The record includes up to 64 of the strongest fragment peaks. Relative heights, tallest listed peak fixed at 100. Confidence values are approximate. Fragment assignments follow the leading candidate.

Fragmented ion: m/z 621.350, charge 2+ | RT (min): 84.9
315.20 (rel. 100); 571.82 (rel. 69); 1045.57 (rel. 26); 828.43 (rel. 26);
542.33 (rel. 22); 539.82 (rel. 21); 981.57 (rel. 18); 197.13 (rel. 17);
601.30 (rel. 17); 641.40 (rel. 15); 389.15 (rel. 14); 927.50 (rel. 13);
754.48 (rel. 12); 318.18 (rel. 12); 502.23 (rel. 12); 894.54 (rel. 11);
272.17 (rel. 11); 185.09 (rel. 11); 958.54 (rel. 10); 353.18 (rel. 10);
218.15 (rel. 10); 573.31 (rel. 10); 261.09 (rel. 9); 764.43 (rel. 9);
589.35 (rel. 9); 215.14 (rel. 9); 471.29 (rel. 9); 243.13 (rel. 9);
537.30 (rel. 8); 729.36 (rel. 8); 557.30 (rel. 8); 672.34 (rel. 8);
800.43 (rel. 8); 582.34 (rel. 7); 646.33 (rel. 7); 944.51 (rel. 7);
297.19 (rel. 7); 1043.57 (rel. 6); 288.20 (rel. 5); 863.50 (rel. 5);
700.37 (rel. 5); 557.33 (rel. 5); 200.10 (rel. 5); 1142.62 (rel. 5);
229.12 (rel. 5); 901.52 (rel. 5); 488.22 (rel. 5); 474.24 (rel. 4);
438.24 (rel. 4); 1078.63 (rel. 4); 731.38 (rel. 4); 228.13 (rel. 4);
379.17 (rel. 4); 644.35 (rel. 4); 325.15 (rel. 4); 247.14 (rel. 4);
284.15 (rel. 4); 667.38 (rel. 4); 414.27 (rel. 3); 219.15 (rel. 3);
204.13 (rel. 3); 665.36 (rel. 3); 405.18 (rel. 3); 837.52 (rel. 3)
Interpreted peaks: 218.15 y(2) | 315.20 y(3) | 414.27 y(4) | 471.29 y(5) | 542.33 y(6) | 641.40 y(7) | 754.48 y(8) | 901.52 y(9) | 958.54 y(10) | 1045.57 y(11) | 1142.62 y(12) | 571.82 y(12)(2+) | 197.13 b(2) | 488.22 b(5) | 601.30 b(6) | 700.37 b(7) | 828.43 b(9) | 927.50 b(10) | 297.19 y(3)-H2O | 837.52 y(9)-CH4SO | 894.54 y(10)-CH4SO | 981.57 y(11)-CH4SO | 1078.63 y(12)-CH4SO | 539.82 y(12)-CH4SO(2+) | 537.30 b(6)-CH4SO | 764.43 b(9)-CH4SO | 863.50 b(10)-CH4SO | 573.31 a(6) | 800.43 a(9) | 589.35 precursor-CH4SO(2+) | 185.09 internal PS | 228.13 internal VAG | 389.15 internal PSGM[+15.9949] | 405.18 internal SGM[+15.9949]L | 502.23 internal PSGM[+15.9949]L
Suggested sequence: VPSGM[+15.9949]LVAGVPAK (prob. 99%)
Chemical formula: C55H96N14O16S
Theoretical neutral mass: 1240.6849 Da
Explained intensity: 75%
Protein: Acetyltransferase, CysE/LacA/LpxA/NodL family (CT1899, Q8KB90)
Protein positions: 120-132
Taxon: Chlorobaculum tepidum

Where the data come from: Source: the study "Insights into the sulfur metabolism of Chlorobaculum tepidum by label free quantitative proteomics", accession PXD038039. This sample is of Chlorobaculum tepidum TLS origin. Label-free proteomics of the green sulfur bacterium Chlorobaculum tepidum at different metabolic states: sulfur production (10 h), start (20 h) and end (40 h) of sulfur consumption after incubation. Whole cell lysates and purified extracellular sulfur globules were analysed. The sample: material: whole cell lysate; time: 40 hours post incubation. Proteins were digested with trypsin. Fragmentation: HCD.